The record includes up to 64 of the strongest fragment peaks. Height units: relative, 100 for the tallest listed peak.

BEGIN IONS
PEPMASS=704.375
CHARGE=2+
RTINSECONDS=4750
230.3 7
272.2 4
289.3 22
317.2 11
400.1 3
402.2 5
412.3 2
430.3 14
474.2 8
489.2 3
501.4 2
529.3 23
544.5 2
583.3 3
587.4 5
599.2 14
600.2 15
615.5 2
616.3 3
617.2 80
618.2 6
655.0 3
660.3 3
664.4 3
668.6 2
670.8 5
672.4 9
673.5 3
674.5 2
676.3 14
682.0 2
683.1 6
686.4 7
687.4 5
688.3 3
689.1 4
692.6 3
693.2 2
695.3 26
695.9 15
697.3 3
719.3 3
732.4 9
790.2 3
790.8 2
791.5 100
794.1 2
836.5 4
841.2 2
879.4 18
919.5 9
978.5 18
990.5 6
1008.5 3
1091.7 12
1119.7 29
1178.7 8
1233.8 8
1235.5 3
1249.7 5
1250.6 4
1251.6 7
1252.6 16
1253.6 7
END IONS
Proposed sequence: [TMT6plex]-SIVFDQAENR
Conf.: 0.99
PTMs: a TMT 6/10/11-plex tag on the N-terminus | Formula: C58[13C]4H99N16[15N]O20 | Monoisotopic mass: 1406.7357 Da | Bonds covered: 9 of 9 | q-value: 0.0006 | Protein: ornithine carbamoyltransferase (PAPYR_1385, A0ABQ8UXT3) | Protein positions: 286-295 | Taxon: Paratrimastix pyriformis | Peptide ends: one end was not made by the enzyme | Residues the ladder does not order: none
Interpreted peaks: 272.2 y2-NH3, 289.3 y2 or a1, 317.2 b1, 402.2 a2, 412.3 b2-H2O, 430.3 b2, 489.2 y4, 501.4 a3, 529.3 b3, 599.2 y5-H2O, 600.2 y5-NH3, 617.2 y5, 618.2 y5+i, 676.3 b4, 695.3 prec-H2O(2+), 732.4 y6, 791.5 b5, 879.4 y7, 919.5 b6, 978.5 y8, 990.5 b7, 1091.7 y9, 1119.7 b8, 1233.8 b9

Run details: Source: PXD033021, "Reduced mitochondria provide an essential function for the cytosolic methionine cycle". The specimen is from Paratrimastix pyriformis. Sample details: material: cells; tmt channels: differential centrifugation subcellular fractions (LOPIT). Digestion of the proteins employed trypsin. Precursors were fragmented using CID; instrument: Orbitrap Fusion. The fragment scans are low resolution (about ±0.5 m/z).